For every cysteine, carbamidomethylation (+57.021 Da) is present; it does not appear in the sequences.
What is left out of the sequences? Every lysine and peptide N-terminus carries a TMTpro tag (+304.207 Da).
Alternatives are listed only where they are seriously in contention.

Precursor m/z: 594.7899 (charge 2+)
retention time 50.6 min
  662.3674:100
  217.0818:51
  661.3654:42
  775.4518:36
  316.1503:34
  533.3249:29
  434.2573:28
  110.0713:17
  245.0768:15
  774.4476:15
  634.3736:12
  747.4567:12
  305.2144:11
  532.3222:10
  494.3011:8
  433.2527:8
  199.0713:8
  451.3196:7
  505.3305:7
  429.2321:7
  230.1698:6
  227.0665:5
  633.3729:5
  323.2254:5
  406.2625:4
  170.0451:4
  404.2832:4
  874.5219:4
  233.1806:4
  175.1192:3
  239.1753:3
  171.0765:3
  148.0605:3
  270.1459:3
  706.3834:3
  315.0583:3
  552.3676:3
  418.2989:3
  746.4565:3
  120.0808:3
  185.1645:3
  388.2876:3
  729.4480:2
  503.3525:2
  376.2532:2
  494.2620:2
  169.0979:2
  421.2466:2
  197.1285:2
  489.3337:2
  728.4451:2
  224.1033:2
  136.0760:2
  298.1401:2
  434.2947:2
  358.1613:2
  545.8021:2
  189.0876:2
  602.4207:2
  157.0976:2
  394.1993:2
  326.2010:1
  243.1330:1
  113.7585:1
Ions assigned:
y1	148.0605
y2-H3PO4	217.0818
internal-EL	243.1330
intact tag	305.2144
y2	315.0583
y3-H3PO4	316.1503
a1	406.2625
y4-H3PO4	429.2321
b1	434.2573
a2	505.3305
b2	533.3249
precursor-H3PO4²⁺	545.8021
a3	634.3736
b3	662.3674
a4	747.4567
b4	775.4518
b5	874.5219
What it could be:
1. EVELVS(ph)E (0.99)
Mods: phosphorylation on S6
Molecular formula: C42[13C]7H83N8[15N]2O21P
Mass error: +0.4 ppm
Cleavages seen: 6 of 6
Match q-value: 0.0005
Protein: H/ACA ribonucleoprotein complex subunit DKC1 (DKC1, O60832)
Species: Homo sapiens

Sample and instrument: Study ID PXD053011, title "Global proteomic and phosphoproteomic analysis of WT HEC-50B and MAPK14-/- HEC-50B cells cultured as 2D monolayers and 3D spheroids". Taxonomy: Homo sapiens. Experimental condition: strain: HEC-50B; material: cells; time: 12 days culture; extract: phosphopeptides (Fe-NTA enrichment); mixed conditions: wild type and MAPK14 knockout, 2D monolayer and 3D spheroid; fraction: 2. Cleavage enzyme: trypsin. MS instrument: Orbitrap Exploris 480 | fragmentation: HCD.